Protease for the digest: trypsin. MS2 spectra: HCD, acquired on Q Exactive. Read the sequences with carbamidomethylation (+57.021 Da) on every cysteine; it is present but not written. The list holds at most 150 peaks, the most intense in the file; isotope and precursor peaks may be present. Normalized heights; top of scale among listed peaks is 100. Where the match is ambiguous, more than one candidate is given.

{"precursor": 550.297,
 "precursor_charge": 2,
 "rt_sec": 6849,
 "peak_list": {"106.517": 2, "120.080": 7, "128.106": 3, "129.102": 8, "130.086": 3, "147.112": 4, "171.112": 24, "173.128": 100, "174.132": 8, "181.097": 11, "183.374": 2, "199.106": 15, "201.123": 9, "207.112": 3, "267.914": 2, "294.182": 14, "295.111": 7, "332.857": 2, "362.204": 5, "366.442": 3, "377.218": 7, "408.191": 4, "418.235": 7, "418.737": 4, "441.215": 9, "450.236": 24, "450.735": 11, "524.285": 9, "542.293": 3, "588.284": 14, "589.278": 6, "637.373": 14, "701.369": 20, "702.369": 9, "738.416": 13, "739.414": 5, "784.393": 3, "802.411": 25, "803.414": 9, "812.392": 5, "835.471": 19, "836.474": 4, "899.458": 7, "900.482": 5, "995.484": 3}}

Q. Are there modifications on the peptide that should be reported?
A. Yes, as follows: oxidation on M7.

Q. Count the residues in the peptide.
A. Peptide length = 9 residues.

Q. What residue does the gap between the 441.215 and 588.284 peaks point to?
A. A difference of 147.069 is observed; it matches phenylalanine (F), residue mass 147.068.

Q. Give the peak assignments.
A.
y1 147.112
y2 294.182
y3 441.215
y4 588.284
y5 701.369
y6 802.411
y7 899.458
y7++ 450.236
b2 201.123
y1-H2O 129.102
y1-NH3 130.086
y3-CH4SO 377.218
y4-CH4SO 524.285
y5-CH4SO 637.373
y6-CH4SO 738.416
y6-H2O 784.393
y7-CH4SO 835.471
y7-CH4SO++ 418.235
a2 173.128
int. PT-CO 171.112
int. PT-H2O 181.097
int. PT 199.106
int. FM[Oxidation] 295.111
int. TLF 362.204
int. LFM[Oxidation] 408.191
imm(F) 120.080
a2 isotope 174.132
y7-CH4SO++ isotope 418.737
y7++ isotope 450.735
y5 isotope 702.369
y6-CH4SO isotope 739.414
y6 isotope 803.414
y7-CH4SO isotope 836.474

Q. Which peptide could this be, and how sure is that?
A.
1) SIPTLFM[Oxidation]FK, 99%

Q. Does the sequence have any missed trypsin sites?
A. Count: 0.

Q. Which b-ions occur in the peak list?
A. b2.

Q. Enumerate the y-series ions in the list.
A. y1, y2, y3, y4, y5, y6 and y7.